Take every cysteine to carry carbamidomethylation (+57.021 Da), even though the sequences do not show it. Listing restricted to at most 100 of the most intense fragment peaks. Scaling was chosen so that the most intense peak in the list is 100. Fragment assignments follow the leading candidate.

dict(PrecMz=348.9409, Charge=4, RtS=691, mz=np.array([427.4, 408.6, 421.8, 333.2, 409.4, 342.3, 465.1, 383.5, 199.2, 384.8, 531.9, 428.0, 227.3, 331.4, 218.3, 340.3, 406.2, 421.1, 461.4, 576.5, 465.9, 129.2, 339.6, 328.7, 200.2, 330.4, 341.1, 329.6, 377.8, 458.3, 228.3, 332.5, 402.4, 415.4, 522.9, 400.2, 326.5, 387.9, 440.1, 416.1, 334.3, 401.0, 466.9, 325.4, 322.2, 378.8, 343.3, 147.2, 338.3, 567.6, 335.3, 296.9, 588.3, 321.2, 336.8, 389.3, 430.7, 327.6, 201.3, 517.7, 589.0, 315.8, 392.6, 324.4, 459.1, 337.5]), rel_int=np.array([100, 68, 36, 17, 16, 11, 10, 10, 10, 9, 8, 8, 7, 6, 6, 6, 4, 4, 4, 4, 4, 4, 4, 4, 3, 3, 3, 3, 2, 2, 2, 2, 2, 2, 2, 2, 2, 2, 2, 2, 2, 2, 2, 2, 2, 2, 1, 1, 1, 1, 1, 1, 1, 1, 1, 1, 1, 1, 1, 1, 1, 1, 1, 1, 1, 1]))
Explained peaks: 129.2 -> y1-H2O | 218.3 -> y2 | 330.4 -> y6++ | 384.8 -> y10+++ | 387.9 -> y7++ | 427.4 -> y11+++ | 461.4 -> y8++ | 531.9 -> b9++ | 576.5 -> y10++
Plausible peptides:
1. IKTEM[Oxidation]DKEALAK (99%)
Modified residues: oxidation on M5; Elemental formula: C59H105N15O21S; Precursor mass error: +1.1 ppm; Explained intensity: 32%; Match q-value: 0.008

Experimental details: Taxon: Magallana gigas. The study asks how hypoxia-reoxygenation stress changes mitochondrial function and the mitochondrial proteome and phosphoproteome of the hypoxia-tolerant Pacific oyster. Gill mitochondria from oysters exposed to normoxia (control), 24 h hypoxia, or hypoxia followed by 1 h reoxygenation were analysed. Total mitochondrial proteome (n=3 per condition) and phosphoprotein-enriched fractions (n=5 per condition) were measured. Conditions of this sample: material: gill mitochondria; extract: phosphoprotein-enriched mitochondrial proteins. Digested with trypsin. Fragmentation by CID. Fragments were measured at unit resolution, so match them within 0.5 m/z.